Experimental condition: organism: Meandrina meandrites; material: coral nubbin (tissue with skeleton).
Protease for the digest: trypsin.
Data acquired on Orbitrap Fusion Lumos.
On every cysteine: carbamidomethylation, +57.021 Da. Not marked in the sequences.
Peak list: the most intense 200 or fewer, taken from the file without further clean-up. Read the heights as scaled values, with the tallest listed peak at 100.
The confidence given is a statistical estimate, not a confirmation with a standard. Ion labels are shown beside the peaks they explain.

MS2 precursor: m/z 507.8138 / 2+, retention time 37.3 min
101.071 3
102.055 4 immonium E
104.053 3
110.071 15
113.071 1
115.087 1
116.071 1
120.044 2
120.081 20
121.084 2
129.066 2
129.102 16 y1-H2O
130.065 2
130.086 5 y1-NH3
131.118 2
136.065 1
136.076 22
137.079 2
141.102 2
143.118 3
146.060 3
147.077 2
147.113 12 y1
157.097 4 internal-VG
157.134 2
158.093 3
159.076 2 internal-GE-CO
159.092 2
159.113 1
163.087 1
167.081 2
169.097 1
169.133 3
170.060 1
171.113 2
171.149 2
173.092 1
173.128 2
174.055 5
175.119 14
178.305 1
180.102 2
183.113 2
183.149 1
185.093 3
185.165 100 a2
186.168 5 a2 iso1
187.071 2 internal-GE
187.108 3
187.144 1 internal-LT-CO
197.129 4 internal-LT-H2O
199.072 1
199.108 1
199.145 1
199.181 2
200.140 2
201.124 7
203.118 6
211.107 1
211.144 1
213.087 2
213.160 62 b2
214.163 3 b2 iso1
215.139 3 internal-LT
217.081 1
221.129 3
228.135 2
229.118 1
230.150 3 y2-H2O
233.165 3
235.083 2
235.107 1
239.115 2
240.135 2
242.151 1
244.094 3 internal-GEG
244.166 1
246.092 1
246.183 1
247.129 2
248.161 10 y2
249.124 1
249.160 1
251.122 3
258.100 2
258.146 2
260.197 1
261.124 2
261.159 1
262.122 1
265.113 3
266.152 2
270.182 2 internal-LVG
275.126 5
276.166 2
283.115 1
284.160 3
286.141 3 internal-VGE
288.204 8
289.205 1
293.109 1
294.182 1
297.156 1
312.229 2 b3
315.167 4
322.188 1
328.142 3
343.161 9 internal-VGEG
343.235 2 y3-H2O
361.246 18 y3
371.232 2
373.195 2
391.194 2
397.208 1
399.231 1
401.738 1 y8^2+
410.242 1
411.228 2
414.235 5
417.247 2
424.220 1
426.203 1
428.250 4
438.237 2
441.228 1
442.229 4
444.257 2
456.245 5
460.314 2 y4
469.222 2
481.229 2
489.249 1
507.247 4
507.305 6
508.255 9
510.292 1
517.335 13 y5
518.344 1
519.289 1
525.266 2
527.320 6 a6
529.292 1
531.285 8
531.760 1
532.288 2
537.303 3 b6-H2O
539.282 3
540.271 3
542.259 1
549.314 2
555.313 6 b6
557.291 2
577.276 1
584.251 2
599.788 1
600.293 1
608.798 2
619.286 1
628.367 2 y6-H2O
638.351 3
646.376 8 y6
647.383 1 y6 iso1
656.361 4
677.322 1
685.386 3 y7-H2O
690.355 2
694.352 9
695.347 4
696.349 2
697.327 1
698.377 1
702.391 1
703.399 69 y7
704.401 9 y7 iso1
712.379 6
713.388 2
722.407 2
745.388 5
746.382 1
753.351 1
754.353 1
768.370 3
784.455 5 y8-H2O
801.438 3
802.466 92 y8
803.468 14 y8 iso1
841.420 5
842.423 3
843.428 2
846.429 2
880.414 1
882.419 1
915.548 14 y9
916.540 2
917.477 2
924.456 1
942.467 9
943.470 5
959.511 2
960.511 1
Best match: VLVGEGVLTK
ID confidence: 0.99
Share of listed intensity explained: 54%